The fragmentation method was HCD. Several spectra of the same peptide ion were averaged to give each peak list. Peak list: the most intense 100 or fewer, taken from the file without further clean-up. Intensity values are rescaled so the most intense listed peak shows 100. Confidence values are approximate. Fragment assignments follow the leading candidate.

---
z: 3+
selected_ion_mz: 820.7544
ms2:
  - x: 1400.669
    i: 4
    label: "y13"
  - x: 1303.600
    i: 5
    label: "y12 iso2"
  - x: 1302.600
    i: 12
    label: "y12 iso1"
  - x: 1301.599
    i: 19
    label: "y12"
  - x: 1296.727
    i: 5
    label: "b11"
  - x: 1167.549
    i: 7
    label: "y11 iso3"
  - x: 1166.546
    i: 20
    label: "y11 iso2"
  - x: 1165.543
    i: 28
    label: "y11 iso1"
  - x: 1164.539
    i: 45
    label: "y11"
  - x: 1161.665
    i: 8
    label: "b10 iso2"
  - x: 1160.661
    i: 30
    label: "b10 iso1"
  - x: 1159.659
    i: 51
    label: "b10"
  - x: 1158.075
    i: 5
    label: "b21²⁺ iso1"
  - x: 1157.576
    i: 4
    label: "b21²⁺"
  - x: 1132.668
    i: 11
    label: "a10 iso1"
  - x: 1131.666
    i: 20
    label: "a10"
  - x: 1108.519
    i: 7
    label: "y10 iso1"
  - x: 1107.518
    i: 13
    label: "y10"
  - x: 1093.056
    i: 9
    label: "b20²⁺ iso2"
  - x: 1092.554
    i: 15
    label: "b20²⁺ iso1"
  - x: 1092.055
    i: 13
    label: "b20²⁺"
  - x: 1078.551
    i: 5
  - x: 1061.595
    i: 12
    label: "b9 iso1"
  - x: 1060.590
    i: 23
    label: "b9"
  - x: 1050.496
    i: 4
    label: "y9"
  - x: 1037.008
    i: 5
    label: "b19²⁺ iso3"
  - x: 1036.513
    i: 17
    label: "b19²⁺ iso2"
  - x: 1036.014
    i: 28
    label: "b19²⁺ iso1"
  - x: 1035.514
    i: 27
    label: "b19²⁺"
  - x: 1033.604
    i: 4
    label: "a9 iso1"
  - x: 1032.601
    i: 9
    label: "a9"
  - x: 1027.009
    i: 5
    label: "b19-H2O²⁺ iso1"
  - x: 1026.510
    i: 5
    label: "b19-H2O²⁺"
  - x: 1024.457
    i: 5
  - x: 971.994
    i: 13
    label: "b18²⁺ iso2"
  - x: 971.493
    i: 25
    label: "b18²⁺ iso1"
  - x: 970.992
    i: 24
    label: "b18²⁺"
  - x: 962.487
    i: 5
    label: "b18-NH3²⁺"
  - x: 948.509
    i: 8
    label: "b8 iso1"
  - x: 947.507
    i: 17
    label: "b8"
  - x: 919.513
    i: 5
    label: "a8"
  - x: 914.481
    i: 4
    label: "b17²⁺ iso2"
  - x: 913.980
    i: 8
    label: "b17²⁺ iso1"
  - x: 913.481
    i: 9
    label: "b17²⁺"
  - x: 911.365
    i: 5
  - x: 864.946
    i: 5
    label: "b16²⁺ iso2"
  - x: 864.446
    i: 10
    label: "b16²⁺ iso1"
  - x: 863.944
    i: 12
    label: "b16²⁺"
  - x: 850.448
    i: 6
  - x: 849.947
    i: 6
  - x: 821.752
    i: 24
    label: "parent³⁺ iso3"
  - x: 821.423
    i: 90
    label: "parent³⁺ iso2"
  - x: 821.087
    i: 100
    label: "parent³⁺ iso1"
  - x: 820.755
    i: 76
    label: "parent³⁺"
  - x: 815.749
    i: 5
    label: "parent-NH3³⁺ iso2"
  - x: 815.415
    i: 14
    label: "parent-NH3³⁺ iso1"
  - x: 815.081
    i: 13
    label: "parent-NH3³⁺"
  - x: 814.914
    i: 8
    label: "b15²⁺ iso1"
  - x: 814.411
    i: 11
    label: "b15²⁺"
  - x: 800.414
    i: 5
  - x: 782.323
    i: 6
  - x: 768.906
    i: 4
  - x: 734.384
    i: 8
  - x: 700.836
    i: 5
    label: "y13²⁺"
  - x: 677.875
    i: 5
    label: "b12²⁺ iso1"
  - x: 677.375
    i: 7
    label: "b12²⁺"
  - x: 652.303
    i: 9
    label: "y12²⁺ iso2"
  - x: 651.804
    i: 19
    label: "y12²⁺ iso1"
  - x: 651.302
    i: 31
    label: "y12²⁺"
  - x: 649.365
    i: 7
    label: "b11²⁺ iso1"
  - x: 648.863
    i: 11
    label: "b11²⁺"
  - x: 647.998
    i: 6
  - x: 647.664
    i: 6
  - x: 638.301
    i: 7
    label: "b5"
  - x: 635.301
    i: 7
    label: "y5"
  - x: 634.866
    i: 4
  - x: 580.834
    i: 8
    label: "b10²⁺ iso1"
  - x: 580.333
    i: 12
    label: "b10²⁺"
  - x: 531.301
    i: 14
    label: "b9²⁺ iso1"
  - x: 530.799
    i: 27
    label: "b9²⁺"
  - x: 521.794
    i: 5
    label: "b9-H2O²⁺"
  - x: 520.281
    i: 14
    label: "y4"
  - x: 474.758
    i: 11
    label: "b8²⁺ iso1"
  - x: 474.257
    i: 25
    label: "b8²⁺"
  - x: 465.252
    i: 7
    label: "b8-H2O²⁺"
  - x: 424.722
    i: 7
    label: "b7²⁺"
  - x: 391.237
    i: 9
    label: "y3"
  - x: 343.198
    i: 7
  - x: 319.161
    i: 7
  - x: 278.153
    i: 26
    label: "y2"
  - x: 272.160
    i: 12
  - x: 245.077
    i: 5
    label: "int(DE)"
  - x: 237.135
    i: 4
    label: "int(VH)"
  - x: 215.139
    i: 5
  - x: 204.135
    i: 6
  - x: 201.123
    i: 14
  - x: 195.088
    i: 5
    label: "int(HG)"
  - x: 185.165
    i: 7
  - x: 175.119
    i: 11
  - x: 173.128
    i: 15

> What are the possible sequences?
1) ESHQRPLVIVHGGGC[+57.0215]VVDELMK 99%